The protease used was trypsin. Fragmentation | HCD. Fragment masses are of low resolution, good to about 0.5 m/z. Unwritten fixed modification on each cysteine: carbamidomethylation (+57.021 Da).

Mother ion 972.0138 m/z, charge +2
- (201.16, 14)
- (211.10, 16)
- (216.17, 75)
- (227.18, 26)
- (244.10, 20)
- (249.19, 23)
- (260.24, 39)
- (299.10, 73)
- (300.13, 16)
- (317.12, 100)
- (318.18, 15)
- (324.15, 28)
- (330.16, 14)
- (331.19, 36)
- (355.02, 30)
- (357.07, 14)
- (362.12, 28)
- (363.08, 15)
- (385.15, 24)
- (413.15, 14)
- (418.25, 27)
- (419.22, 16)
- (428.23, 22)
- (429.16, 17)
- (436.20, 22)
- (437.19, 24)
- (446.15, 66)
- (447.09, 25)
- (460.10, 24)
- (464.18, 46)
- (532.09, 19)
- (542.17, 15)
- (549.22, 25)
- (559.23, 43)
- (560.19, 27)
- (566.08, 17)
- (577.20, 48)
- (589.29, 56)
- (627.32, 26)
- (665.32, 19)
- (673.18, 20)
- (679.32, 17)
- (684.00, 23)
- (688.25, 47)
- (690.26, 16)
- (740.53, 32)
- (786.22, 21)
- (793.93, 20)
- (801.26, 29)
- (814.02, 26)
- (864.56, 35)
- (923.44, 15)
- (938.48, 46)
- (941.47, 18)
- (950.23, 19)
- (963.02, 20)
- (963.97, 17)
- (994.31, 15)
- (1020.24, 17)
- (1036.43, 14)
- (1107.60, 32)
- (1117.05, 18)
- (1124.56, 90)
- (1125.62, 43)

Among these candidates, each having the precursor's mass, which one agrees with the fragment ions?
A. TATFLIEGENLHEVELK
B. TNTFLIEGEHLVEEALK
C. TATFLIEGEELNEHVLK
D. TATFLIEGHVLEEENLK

Candidate B, TNTFLIEGEHLVEEALK. In terms of matched b and y ions, the counts are 1 for A, 18 for B, 1 for C and 1 for D.

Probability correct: 99%
Peaks accounted for:
317.12 → b3
1124.56 → y10
216.17 → b2
299.10 → b3-H2O
446.15 → b4-H2O
589.29 → y5
577.20 → b5
688.25 → y6
938.48 → y8
464.18 → b4
559.23 → b5-H2O
1125.62 → y10 M+1
260.24 → y2
331.19 → y3
864.56 → y15 2+
740.53 → y13 2+
627.32 → y11 2+
814.02 → y14 2+
549.22 → a5
460.10 → y4
684.00 → y12 2+
436.20 → a4
963.02 → precursor-H2O 2+
690.26 → b6